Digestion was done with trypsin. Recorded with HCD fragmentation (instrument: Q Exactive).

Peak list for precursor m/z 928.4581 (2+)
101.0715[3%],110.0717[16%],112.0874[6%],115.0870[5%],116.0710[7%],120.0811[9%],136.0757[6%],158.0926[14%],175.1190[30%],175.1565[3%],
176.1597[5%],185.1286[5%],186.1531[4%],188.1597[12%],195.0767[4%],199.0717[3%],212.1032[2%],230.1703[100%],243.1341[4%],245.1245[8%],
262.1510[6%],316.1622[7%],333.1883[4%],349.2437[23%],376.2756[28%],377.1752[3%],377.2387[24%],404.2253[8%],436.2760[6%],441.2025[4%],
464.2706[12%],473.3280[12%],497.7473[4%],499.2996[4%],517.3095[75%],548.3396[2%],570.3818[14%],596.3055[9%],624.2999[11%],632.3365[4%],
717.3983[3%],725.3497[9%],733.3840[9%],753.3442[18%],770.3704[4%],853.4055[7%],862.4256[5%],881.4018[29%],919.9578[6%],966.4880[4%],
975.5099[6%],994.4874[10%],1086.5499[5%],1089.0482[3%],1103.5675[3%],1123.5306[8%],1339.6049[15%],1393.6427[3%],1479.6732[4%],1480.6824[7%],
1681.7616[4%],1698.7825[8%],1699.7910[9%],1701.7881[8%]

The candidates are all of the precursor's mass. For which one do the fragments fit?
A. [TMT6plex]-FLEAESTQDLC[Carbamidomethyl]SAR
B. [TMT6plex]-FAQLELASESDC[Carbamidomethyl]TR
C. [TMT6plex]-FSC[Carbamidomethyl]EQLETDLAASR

[TMT6plex]-FSC[Carbamidomethyl]EQLETDLAASR, labeled C. Per candidate, the matched b and y ions number 5 for A, 4 for B and 19 for C.

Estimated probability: 99%
Assignments:
y1: 175.1190
y2: 262.1510
y3: 333.1883
y4: 404.2253
y5: 517.3095
y6: 632.3365
y7: 733.3840
y8: 862.4256
y9: 975.5099
y10: 1103.5675
y13: 1479.6732
b1: 377.2387
b2: 464.2706
b3: 624.2999
b4: 753.3442
b5: 881.4018
b6: 994.4874
b7: 1123.5306
b9: 1339.6049
y1-NH3: 158.0926
y2-NH3: 245.1245
y3-NH3: 316.1622
y5-H2O: 499.2996
y10-NH3: 1086.5499
a1: 349.2437
a2: 436.2760
a3: 596.3055
a4: 725.3497
a5: 853.4055
a6: 966.4880
int(LA): 185.1286
int(LE): 243.1341
immonium Q: 101.0715
immonium R-NH3: 112.0874
immonium F: 120.0811
intact tag: 230.1703
y13 iso1: 1480.6824